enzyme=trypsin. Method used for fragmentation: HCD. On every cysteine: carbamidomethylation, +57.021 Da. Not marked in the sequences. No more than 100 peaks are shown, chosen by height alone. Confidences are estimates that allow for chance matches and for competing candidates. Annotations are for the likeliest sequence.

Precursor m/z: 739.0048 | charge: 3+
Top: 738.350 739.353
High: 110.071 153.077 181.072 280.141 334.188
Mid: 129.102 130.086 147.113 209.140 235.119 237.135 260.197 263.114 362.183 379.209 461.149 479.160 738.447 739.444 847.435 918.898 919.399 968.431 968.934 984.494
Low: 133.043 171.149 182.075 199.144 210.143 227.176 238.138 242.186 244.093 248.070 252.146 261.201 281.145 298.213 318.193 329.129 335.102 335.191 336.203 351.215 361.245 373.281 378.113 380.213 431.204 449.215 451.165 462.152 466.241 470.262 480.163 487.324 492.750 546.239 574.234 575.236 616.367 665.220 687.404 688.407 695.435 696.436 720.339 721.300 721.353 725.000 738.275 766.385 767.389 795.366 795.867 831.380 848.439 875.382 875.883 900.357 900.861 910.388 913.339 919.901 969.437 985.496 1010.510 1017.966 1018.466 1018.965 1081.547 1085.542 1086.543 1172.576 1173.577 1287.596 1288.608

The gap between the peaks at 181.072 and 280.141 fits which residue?
The gap is 99.069, which matches valine (V), residue mass 99.068.

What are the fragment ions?
147.113	y_1 +K
260.197	y_2 +L
373.281	y_3 +L
487.324	y_4 +N
616.367	y_5 +E
687.404	y_6 +A
847.435	y_7 +C
984.494	y_8 +H
492.750	y_8++
1085.542	y_9 +T
1172.576	y_10 +S
1287.596	y_11 +D
795.366	y_14++ +SSQ
875.382	y_15++ +C
918.898	y_16++ +S
968.431	y_17++ +V
1017.966	y_18++ +V
181.072	b_1 +(carb)-H
280.141	b_2 +V
379.209	b_3 +V
466.241	b_4 +S
129.102	y_1-H2O
130.086	y_1-NH3
242.186	y_2-H2O
910.388	b_8-H2O
913.339	b_16-NH3++
153.077	a_1
252.146	a_2
351.215	a_3
171.149	int. VV-CO
199.144	int. VV
227.176	int. LL
244.093	int. QD
248.070	int. SC
335.102	int. SCS
470.262	int. ENLL
110.071	imm. H
133.043	imm. C(cam)
182.075	b_1 M+1
261.201	y_2 M+1
281.145	b_2 M+1
380.213	b_3 M+1
688.407	y_6 M+1
795.867	y_14++ M+1
848.439	y_7 M+1
875.883	y_15++ M+1
919.399	y_16++ M+1
919.901	y_16++ M+2
968.934	y_17++ M+1
969.437	y_17++ M+2
985.496	y_8 M+1
1018.466	y_18++ M+1
1018.965	y_18++ M+2
1086.543	y_9 M+1
1173.577	y_10 M+1
1288.608	y_11 M+1

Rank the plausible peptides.
#1 (carb)-HVVSCSSQDSTHCAENLLK, confident, 99%

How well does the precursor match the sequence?
Error +6.0 ppm vs. calculated m/z 739.0004.

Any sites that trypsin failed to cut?
It has none.